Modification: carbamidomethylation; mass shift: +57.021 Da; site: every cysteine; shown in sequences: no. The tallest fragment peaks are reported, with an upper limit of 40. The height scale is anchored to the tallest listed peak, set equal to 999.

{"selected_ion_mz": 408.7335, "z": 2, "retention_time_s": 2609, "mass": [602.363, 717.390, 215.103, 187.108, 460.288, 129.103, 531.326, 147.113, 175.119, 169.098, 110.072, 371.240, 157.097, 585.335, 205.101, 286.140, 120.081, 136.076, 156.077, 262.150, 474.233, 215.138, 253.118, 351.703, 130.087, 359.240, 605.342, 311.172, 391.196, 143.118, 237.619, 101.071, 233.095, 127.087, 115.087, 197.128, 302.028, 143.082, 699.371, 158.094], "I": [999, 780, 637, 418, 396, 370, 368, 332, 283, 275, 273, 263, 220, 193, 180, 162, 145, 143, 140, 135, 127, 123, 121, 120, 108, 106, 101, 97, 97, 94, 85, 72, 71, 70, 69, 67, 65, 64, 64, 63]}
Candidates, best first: {"VDAATLAR": "99%"}
Mods: none
Precursor mass error: +2.9 ppm
Intensity explained: 56%
Source protein: Desmin (DES, P17661)
Taxon: Homo sapiens
Peptide ends: one end was not made by the enzyme
Interpreted peaks: 115.09 (int. AA-CO), 143.08 (int. AA), 158.09 (y1-NH3), 175.12 (y1), 187.11 (a2), 197.13 (int. TL-H2O), 215.10 (b2), 215.14 (int. TL), 286.14 (b3), 359.24 (y3), 460.29 (y4), 531.33 (y5), 585.34 (y6-NH3), 602.36 (y6), 717.39 (y7)

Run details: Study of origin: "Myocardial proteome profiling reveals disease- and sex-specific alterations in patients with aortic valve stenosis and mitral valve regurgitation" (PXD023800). Source species: Homo sapiens. Left ventricular myocardial biopsies from patients with aortic valve stenosis, mitral valve regurgitation and healthy donor hearts were profiled by label-free proteomics to find disease- and sex-specific protein changes. Individual samples were measured on an Orbitrap Fusion, and a pooled reference peptide mix from all groups was measured on a Q Exactive HF-X. Conditions of this sample: run type: pooled QC; method: Q Exactive HF-X, label-free data-dependent acquisition, unfractionated. Digested with trypsin. Note that fragmentation was by HCD.